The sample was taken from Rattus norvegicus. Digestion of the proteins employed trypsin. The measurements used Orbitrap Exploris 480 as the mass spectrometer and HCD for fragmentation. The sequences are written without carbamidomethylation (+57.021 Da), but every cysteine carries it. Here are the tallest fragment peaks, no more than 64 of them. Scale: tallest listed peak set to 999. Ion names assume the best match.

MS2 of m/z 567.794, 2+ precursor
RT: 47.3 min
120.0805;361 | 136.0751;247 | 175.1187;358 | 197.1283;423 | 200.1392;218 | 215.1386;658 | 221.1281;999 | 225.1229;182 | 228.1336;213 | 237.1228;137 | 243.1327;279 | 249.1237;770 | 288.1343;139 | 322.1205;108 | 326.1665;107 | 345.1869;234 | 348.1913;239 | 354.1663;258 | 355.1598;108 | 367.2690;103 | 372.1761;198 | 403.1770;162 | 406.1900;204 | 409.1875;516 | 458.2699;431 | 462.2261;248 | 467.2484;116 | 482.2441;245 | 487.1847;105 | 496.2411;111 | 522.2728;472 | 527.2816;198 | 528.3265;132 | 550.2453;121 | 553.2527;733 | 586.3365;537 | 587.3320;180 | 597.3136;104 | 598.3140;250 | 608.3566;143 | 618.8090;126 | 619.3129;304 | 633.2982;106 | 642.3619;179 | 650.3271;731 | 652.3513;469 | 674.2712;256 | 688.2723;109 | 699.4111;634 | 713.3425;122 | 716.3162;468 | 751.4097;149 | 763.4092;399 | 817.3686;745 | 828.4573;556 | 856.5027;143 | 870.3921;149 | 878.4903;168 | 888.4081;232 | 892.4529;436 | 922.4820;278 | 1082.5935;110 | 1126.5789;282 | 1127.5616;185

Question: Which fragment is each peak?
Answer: y_1 +R 175.12 | y_3 +SM[Oxidation] 409.19 | y_4 +I 522.27 | y_5 +Q 650.33 | y_6 +L 763.41 | y_7 +E 892.45 | b_2 +EL 243.13 | b_3 +E 372.18 | y_3-CH4SO 345.19 | y_4-CH4SO 458.27 | y_5-NH3 633.30 | y_6-CH4SO 699.41 | y_7-CH4SO 828.46 | b_2-H2O 225.12 | b_3-H2O 354.17 | b_4-H2O 467.25 | a_2 215.14

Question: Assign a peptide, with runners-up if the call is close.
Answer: ELELQISM[Oxidation]R
Match probability: 0.99
Close rivals: none found